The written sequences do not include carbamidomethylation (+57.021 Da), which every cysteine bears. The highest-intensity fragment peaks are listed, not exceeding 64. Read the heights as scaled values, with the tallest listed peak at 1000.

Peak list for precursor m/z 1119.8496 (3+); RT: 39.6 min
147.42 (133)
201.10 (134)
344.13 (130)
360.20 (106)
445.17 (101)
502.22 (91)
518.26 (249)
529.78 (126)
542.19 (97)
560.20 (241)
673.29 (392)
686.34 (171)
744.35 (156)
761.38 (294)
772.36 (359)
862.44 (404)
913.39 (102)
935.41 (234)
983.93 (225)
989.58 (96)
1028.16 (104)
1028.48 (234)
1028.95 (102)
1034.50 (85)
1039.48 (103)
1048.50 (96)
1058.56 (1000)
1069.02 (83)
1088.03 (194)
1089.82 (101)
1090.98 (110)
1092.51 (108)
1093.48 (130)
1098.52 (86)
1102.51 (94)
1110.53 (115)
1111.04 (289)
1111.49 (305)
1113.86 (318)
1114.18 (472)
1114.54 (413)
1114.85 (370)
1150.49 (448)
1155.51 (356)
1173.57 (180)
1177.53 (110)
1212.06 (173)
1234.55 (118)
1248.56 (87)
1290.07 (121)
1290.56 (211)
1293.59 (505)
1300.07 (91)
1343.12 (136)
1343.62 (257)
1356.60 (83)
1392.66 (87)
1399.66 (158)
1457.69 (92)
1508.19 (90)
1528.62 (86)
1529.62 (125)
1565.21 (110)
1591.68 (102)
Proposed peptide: PMDTDLVYIEKSPNYCEEDPVTGSVGTQGR (0.99)
Calculated mass: 3356.5177 Da | Precursor error: +2.8 ppm | Bonds covered: 17 of 29
Annotated peaks: a2 201.10, b3 344.13, y3 360.20, b4 445.17, y5 518.26, y11^2 529.78, b5-H2O 542.19, b5 560.20, b6 673.29, y7-H2O 686.34, y8-NH3 744.35, y8 761.38, b7 772.36, y9 862.44, b8 935.41, b9 1048.50, y11 1058.56, y20^2 1090.98, p-NH3^3 1114.18, b19^2 1150.49, y21^2 1155.51, y12 1173.57, b10 1177.53, y22^2 1212.06, b21^2 1248.56, b22-H2O^2 1290.07, b22-NH3^2 1290.56, y23^2 1293.59, y24^2 1343.12, y24^2 13C 1343.62, b12 1392.66, y25^2 1399.66, y28^2 1565.21, y15 1591.68

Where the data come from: Conditions of this sample: run type: standard. Dissociation method: HCD. Origin: chemical peptide synthesis.